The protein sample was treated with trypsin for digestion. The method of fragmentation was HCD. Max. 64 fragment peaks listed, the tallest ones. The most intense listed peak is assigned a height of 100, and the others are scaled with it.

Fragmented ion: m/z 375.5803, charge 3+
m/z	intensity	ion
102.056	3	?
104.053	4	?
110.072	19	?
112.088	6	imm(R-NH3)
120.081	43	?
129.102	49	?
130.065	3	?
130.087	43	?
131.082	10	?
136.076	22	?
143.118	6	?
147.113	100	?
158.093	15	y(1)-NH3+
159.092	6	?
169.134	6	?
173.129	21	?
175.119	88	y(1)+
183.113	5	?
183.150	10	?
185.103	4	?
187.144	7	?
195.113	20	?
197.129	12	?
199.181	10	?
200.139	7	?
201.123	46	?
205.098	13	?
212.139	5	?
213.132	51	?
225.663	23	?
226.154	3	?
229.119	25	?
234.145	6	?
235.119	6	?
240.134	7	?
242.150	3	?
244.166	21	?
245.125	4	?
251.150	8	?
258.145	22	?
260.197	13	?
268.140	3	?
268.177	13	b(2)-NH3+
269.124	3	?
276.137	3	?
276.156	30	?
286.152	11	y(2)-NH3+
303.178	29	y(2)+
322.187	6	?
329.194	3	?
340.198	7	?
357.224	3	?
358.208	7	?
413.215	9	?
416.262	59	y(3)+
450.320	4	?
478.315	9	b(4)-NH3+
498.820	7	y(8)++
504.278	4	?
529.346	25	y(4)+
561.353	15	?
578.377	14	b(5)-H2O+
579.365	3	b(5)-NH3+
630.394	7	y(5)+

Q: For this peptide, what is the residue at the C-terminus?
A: That is arginine (R).

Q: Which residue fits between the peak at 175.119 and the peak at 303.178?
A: Gap: 128.059 | Match: glutamine (Q) | Residue mass: 128.059

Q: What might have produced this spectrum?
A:
1. KRPLTLLQR (confidence 0.99)

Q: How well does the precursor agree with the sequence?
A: Against the calculated m/z of 375.5803, the error is +0.1 ppm.

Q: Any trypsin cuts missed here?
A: 1 missed: after K1.

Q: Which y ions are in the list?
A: y1, y2, y3, y4, y5 and y8.

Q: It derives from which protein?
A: Zinc finger protein-like 1 (ZFPL1, O95159, Homo sapiens), residues 256 to 264.